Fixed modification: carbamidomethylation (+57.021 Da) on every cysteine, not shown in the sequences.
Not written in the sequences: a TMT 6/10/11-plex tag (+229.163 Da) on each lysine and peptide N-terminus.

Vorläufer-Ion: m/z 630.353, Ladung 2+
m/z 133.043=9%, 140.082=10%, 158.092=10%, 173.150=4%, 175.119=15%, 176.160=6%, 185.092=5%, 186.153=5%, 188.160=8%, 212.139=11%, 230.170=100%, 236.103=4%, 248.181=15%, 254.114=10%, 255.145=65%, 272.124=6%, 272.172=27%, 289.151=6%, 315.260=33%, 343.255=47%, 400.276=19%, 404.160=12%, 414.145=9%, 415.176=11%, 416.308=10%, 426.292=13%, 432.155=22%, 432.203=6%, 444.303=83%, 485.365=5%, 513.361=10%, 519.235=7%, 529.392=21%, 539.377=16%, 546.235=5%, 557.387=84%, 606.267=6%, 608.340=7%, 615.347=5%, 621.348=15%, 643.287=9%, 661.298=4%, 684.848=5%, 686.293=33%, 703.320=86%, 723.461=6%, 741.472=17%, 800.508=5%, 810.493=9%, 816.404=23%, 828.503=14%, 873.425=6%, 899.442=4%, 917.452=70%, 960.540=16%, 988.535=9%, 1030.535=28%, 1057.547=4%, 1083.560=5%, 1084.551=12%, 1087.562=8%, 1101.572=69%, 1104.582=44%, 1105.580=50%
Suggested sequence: LTIPSSCPR (confident, 99%)
Mods: only the fixed ones
Theoretical neutral mass: 1258.6906 Da
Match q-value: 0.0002
Protein: Mitogen-activated protein kinase kinase kinase 20 (Map3k20, D4AE17)
Position in protein: 225-233
Measured neutral mass: 1258.691 Da
Interpreted peaks:
- 133.043: imm(C(cam))
- 158.092: y1-17
- 175.119: y1
- 185.092: int PS
- 230.170: tag ion
- 254.114: int PSS-18
- 255.145: y2-17
- 272.124: int PSS
- 272.172: y2
- 315.260: a1
- 343.255: b1
- 415.176: y3-17
- 416.308: a2
- 426.292: b2-18
- 432.155: int PSSC
- 432.203: y3
- 444.303: b2
- 519.235: y4
- 529.392: a3
- 539.377: b3-18
- 557.387: b3
- 606.267: y5
- 621.348: precursor-18^2
- 686.293: y6-17
- 703.320: y6
- 723.461: b5-18
- 741.472: b5
- 800.508: a6
- 810.493: b6-18
- 816.404: y7
- 828.503: b6
- 899.442: y8-18
- 917.452: y8
- 960.540: a7
- 988.535: b7

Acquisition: This one is from Rattus norvegicus. Sample details: material: whole brain. Proteins were subjected to digestion with trypsin. Spectra were acquired by HCD fragmentation; the instrument was Orbitrap Fusion.